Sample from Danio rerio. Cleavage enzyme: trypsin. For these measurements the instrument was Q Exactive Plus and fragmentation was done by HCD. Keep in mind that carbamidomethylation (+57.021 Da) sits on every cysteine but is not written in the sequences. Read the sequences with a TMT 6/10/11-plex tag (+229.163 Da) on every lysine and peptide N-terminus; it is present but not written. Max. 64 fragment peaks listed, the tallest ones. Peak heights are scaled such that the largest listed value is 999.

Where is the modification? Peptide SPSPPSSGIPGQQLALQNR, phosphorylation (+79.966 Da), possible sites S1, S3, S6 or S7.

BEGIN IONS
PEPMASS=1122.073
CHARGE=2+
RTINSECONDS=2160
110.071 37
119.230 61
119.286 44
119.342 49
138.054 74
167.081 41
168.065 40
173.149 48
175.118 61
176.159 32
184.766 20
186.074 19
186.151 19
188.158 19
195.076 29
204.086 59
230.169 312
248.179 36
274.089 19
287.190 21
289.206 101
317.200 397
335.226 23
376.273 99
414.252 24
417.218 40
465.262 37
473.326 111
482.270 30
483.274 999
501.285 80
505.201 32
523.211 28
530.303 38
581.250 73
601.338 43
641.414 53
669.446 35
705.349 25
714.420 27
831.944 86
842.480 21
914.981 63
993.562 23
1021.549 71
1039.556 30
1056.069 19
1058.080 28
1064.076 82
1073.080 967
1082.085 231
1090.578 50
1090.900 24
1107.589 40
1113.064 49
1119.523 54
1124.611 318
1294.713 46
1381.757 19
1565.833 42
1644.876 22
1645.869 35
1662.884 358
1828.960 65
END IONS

S3 is the site: SPS[+79.9663]PPSSGIPGQQLALQNR. S3 accounts for b1 at 317.200 and b2 at 414.252, which S1 cannot do. b3 at 581.250, y16 2+ at 831.944 and y16 at 1662.884 can be matched with the modification on S3, but not with it on S6. b3 at 581.250, y16 2+ at 831.944 and y16 at 1662.884 will fit S3 but will not fit S7.

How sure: 0.99
Peak assignments:
mz,ion
175.12,y1
230.17,cleaved tag
289.21,a1
317.20,b1
414.25,b2
417.22,y3
483.27,b3-H3PO4
530.30,y4
581.25,b3
601.34,y5
714.42,y6
831.94,y16 2+
842.48,y7
914.98,y18-H3PO4 2+
1021.55,b9-H3PO4
1073.08,p-H3PO4 2+
1107.59,y10-NH3
1113.06,p-H2O 2+
1119.52,b9
1124.61,y10
1294.71,y12
1381.76,y13
1565.83,y15
1644.88,y16-H2O
1645.87,y16-NH3
1662.88,y16
1828.96,y18-H3PO4